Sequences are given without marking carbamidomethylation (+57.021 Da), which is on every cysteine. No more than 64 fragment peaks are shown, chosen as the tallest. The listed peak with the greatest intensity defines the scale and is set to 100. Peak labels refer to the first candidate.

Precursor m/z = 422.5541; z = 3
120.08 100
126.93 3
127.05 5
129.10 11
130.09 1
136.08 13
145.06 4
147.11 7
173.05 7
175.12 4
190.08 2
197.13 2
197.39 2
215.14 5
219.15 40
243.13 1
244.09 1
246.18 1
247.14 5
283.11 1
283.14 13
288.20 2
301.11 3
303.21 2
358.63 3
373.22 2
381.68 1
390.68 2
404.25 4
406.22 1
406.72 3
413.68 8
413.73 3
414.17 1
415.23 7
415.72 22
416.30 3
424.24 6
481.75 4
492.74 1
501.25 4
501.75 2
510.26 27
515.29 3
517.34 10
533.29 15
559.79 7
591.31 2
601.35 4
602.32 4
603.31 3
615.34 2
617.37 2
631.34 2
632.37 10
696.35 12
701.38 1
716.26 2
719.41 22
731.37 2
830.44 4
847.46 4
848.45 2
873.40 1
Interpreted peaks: immonium F (120.08), y(1)-H2O (129.10), y(1)-NH3 (130.09), int GD-CO (145.06), y(1) (147.11), int GD (173.05), int TL-H2O (197.13), int TL (215.14), a(2) (219.15), int DQ (244.09), b(2) (247.14), int GDQ (301.11), y(2) (303.21), y(7)-H2O++ (415.23), y(7)-NH3++ (415.72), y(3) (416.30), y(7)++ (424.24), y(8)++ (481.75), y(9)-H2O++ (501.25), y(9)-NH3++ (501.75), y(9)++ (510.26), y(4) (517.34), y(10)++ (559.79), y(5)-NH3 (615.34), y(5) (632.37), y(6) (719.41), y(7)-NH3 (830.44), y(7) (847.46)
Top hit: FVGDQSDTLRK
Confidence in the match: 99%
Modified residues: none | Elemental formula: C54H88N16O19 | Monoisotopic mass: 1264.6412 Da | Intensity explained: 71% | Bond coverage: 10 of 10 | Neutral mass: 1264.640 Da | Order not shown by the fragments: none

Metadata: Proteins were subjected to digestion with trypsin. Acquired with HCD fragmentation.